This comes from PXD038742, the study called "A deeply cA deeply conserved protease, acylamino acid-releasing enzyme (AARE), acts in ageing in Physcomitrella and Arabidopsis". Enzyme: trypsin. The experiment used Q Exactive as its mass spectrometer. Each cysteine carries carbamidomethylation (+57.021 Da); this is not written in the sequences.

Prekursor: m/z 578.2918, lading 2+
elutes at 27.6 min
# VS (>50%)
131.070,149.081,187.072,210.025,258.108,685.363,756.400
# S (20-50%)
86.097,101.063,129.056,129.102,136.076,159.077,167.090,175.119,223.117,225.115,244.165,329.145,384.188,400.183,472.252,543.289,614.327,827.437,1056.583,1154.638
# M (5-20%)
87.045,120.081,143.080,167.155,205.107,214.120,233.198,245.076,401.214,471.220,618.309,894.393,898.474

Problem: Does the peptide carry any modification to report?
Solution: No modifications to list.

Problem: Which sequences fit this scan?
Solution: DAAAAAAAAAPER, almost certain

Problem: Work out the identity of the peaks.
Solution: 175.12 y1 | 401.21 y3 | 472.25 y4 | 543.29 y5 | 614.33 y6 | 685.36 y7 | 756.40 y8 | 827.44 y9 | 898.47 y10 | 187.07 b2 | 258.11 b3 | 329.15 b4 | 400.18 b5 | 471.22 b6 | 384.19 y3-NH3 | 159.08 a2 | 143.08 int AA | 214.12 int AAA

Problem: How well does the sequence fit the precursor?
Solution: Calculation gives m/z 578.2913, hence an error of +0.9 ppm.